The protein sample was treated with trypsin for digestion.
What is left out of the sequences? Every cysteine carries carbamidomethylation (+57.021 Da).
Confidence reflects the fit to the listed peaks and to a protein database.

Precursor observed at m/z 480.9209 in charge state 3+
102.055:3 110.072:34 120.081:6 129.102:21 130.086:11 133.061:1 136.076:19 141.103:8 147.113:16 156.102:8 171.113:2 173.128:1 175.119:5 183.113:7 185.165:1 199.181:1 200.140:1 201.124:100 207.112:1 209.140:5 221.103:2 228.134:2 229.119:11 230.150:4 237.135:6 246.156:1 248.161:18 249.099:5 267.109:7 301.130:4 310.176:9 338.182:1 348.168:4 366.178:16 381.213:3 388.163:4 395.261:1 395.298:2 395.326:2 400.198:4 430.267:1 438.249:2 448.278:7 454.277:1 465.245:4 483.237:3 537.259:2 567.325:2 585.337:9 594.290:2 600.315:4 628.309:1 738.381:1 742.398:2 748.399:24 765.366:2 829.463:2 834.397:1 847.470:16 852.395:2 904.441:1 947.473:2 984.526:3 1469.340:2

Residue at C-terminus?
Lysine, written K.

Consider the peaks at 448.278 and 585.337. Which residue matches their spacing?
A difference of 137.059 is observed; it matches histidine (H), residue mass 137.059.

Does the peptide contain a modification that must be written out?
No, none.

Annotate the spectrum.
y1 +K 147.113
y2 +T 248.161
y4 +SI 448.278
y5 +H 585.337
y6 +Y 748.399
y7 +V 847.470
y8 +H 984.526
b2 +DI 229.119
b5 +VEH 594.290
y1-H2O 129.102
y1-NH3 130.086
y2-H2O 230.150
y4-H2O 430.267
y5-H2O 567.325
y7-H2O 829.463
b3-H2O 310.176
a2 201.124
internal HV-CO 209.140
internal HV 237.135
internal EH-H2O 249.099
internal EH 267.109
internal YH 301.130
internal HSI 338.182
internal VEH-H2O 348.168
internal VEH 366.178
internal YHS 388.163
internal HVY 400.198
internal VEHV 465.245
internal HVYH 537.259
immonium E 102.055
immonium H 110.072
immonium Y 136.076

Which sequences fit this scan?
* DIVEHVYHSITK, 99%

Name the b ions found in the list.
b2 and b5.